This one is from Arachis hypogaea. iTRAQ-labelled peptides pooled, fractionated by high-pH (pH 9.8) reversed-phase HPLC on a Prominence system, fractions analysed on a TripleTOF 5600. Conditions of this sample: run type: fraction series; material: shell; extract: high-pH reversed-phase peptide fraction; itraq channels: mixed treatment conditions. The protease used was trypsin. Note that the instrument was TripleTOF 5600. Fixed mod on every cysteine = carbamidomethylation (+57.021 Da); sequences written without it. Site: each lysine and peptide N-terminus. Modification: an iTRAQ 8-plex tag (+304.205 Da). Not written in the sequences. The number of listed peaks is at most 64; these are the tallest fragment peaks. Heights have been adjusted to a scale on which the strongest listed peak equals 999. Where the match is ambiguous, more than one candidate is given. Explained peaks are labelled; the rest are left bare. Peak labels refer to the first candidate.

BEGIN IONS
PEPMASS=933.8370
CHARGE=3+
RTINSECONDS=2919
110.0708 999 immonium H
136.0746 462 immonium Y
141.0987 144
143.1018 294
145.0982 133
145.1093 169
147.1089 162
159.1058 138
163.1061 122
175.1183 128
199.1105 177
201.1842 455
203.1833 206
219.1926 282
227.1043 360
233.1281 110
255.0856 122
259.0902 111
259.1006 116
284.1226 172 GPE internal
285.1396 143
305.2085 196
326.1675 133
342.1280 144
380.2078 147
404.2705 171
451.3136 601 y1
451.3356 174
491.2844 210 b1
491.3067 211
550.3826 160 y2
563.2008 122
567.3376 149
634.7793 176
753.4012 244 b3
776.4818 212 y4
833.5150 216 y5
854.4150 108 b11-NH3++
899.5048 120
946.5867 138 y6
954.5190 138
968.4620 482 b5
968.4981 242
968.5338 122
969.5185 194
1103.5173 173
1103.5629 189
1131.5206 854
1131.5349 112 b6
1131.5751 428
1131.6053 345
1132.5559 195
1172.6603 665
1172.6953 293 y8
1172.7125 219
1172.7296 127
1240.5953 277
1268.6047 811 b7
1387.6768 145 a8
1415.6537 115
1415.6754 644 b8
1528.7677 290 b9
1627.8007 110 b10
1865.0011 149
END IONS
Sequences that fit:
  WFDTNYHFIVPELGPEVK - 99%
Formula: C120[13C]14H195N29[15N]2O34
Theoretical neutral mass: 2798.4893 Da
Error: -0.1 ppm
Matched intensity: 40%
Cleavages seen: 13 of 17
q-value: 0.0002
Observed mass: 2798.489 Da
Stretches of unproven order: F2-D3, T4-N5, P11-E12, P15-E16